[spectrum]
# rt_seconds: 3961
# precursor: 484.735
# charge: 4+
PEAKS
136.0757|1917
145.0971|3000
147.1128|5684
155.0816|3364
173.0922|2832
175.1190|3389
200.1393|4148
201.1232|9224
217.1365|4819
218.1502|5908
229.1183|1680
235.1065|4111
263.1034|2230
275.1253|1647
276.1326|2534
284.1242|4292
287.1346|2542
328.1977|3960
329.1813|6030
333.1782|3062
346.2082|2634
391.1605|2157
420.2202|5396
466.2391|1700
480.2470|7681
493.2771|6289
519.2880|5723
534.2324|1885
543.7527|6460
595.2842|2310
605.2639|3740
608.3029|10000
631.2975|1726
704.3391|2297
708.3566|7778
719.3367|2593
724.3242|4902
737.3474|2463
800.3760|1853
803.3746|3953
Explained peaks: a2 145.0971, y1 147.1128, b2-H2O 155.0816, b2 173.0922, y2-H2O 200.1393, y2-NH3 201.1232, y2 218.1502, internal DF-CO 235.1065, internal DF 263.1034, internal HH 275.1253, internal FQ 276.1326, internal PGE 284.1242, b3 287.1346, y3-H2O 328.1977, y3-NH3 329.1813, y3 346.2082, internal DFQ 391.1605, y4 493.2771, b10 2+ 543.7527, y5 608.3029, y12 2+ 704.3391, y6-H2O 719.3367, y6 737.3474, b7 803.3746
Peptide matches:
  ATNIEHHPGELEDFQAK (almost certain)
Elemental formula: C84H126N24O29 | Calculated monoisotopic mass: 1934.9123 Da | Bond coverage: 11 of 16

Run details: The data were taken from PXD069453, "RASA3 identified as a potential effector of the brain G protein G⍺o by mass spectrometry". Sampled organism(s): Mus musculus. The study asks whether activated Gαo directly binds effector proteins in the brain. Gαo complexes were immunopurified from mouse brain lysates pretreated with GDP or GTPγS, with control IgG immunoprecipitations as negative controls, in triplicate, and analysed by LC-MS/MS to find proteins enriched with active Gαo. Sample conditions: material: whole brain lysate immunoprecipitate; treatment: anti-Gαo IP, GDP; dose: 100 µM nucleotide; extract: gel plug in-gel tryptic digest. Proteins were subjected to digestion with trypsin. Run on Q Exactive Plus.